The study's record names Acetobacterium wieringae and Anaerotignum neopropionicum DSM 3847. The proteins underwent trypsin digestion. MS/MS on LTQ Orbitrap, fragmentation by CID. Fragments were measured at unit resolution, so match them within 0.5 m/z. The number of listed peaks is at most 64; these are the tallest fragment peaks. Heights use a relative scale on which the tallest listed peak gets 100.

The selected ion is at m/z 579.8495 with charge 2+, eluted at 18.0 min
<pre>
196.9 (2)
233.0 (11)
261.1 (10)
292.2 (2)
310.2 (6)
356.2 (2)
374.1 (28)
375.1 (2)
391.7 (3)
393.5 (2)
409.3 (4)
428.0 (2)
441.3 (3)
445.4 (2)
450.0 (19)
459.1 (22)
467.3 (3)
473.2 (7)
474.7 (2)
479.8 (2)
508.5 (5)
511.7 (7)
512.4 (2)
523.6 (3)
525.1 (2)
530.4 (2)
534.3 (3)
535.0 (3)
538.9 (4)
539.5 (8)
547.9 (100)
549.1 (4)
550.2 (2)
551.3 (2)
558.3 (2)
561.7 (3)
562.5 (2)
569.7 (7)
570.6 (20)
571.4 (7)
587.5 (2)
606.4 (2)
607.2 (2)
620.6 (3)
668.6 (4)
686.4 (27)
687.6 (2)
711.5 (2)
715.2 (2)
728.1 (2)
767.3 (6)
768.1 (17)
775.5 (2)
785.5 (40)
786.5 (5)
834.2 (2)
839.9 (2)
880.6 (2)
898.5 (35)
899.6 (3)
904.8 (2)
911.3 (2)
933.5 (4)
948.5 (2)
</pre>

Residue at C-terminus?
It is lysine (K).

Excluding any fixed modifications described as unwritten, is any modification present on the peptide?
Yes. Modification(s): oxidation on M1.

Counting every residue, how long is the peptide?
It has 10 residues.

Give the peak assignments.
y_4 = 459.1 | y_6 = 686.4 | y_7 = 785.5 | y_8 = 898.5 | y_8^2 = 450.0 | b_2 = 261.1 | b_3 = 374.1 | b_4 = 473.2 | b_8 = 911.3 | y_8-H2O = 880.6 | a_2 = 233.0 | p-H2O^2 = 570.6 | b_3 iso1 = 375.1 | y_7 iso1 = 786.5 | y_8 iso1 = 899.6

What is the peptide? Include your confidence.
M(ox)IIVVKPNTK
Match confidence: 0.99
Lower-ranked matches: none

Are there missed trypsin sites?
Missed sites: 0.

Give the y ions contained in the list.
y4, y6, y7 and y8.